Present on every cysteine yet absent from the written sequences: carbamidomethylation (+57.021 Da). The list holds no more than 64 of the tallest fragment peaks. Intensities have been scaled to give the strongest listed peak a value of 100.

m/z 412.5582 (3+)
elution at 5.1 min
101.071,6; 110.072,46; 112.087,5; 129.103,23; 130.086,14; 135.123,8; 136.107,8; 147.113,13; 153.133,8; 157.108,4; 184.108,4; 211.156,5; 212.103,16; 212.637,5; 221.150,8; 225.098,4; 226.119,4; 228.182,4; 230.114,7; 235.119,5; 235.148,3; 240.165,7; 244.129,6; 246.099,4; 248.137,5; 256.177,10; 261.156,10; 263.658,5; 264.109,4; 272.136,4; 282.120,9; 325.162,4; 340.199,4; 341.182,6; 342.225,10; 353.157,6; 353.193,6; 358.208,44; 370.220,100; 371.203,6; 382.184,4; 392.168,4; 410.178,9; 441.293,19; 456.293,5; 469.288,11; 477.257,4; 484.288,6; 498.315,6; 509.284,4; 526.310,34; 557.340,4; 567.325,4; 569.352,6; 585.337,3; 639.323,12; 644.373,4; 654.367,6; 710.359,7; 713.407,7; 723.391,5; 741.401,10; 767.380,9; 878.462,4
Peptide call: RVNVGAGSHPNK
Assignment confidence: 99%
Monoisotopic mass: 1234.6531 Da
Protein's organism: Mus musculus
Measured neutral mass: 1234.653 Da
Specificity: one end was not made by the enzyme
Explained peaks:
m/z 370.220: b3
m/z 110.072: imm H
m/z 358.208: y3
m/z 526.310: b5
m/z 129.103: y1-H2O
m/z 441.293: a4
m/z 212.103: PN internal
m/z 130.086: y1-NH3
m/z 147.113: y1
m/z 639.323: y6
m/z 469.288: b4
m/z 342.225: a3
m/z 261.156: y2
m/z 741.401: b8
m/z 256.177: b2
m/z 767.380: y8
m/z 282.120: GSH internal
m/z 710.359: y7
m/z 713.407: a8
m/z 371.203: b8^2
m/z 353.157: AGSH internal
m/z 341.182: y3-NH3
m/z 498.315: a5
m/z 654.367: b7
m/z 353.193: b3-NH3
m/z 244.129: y2-NH3
m/z 112.087: imm R-NH3
m/z 235.119: HP internal
m/z 263.658: b5^2
m/z 723.391: b8-H2O
m/z 248.137: y4^2
m/z 477.257: y4-H2O
m/z 340.199: y3-H2O
m/z 264.109: GSH-H2O internal
m/z 184.108: PN-CO internal
m/z 509.284: b5-NH3
m/z 878.462: b9
m/z 225.098: SH internal
m/z 228.182: a2
m/z 235.148: b4^2

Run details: Derived from Mus musculus. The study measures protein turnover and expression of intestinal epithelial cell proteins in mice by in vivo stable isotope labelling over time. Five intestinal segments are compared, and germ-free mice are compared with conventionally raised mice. The sample: treatment: germ-free. Cleaved with trypsin. Fragmentation type: HCD.